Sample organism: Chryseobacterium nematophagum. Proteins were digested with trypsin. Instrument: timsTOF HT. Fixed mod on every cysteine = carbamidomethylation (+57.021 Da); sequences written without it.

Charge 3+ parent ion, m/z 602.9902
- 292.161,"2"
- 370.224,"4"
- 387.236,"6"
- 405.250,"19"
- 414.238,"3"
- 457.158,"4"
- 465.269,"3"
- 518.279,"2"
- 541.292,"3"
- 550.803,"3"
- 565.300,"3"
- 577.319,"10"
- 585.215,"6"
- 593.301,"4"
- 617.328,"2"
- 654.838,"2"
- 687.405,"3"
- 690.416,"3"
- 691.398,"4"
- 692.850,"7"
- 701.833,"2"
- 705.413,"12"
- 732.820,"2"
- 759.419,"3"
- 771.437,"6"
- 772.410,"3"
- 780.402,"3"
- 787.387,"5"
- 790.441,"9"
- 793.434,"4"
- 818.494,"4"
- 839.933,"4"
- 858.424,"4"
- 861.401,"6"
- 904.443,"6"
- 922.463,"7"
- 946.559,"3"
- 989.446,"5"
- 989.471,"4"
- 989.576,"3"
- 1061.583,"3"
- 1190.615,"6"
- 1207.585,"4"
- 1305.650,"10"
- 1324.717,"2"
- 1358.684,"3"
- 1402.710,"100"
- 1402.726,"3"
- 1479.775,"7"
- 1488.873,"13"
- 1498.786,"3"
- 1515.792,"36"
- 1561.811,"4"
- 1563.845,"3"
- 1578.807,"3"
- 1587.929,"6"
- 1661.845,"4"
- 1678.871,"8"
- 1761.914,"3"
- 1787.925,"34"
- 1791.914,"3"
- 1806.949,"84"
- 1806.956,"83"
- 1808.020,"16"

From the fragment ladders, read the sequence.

For precursor m/z 602.9902 and charge 3+: neutral mass 1805.949 Da.

Here is the y series, read from the C-terminus and starting from water plus a proton (19.018):
y? 577.319: +558.301 = a gap, left open
y? 705.413: +128.094 = K
y? 818.494: +113.081 = L/I
y? 946.559: +128.065 = Q
y? 1061.583: +115.024 = D
y? 1190.615: +129.032 = E
y? 1305.650: +115.035 = D
y? 1402.710: +97.060 = P
y? 1515.792: +113.082 = L/I
y? 1678.871: +163.079 = Y
Mass difference, last y ion to MH+: 128.09 = K

Take a proton (1.007) as the start and read the b series from the N-terminus:
b2 292.161: +291.154 = perhaps K + Y (order unknown)
b3 405.250: +113.089 = L/I
b5 617.328: +212.078 = perhaps D + P (order unknown)
b7 861.401: +244.073 = perhaps D + E, or M(+15.99) + P (order unknown)
b8 989.446: +128.045 = Q

Result: KYLPDEDQLK[gap 558.301], incomplete where a mass is shown. Leu and Ile weigh the same, so both are written L.

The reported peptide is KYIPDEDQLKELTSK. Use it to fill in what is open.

Gap 558.301 -> ELTSK (558.301)
The peptide's calculated mass is 1805.941 Da.

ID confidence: confident, 99%
Ions assigned: 577.319 -> y5, 705.413 -> y6, 818.494 -> y7, 946.559 -> y8, 1061.583 -> y9, 1190.615 -> y10, 1305.650 -> y11, 1402.710 -> y12, 1515.792 -> y13, 1678.871 -> y14, 839.933 -> y14^2+, 292.161 -> b2, 405.250 -> b3, 617.328 -> b5, 861.401 -> b7, 989.446 -> b8, 687.405 -> y6-H2O, 465.269 -> y8-NH3^2+, 692.850 -> y12-H2O^2+, 1498.786 -> y13-NH3, 1661.845 -> y14-NH3, 387.236 -> b3-H2O, 1806.949 -> p, 457.158 -> int. PDED, 585.215 -> int. PDEDQ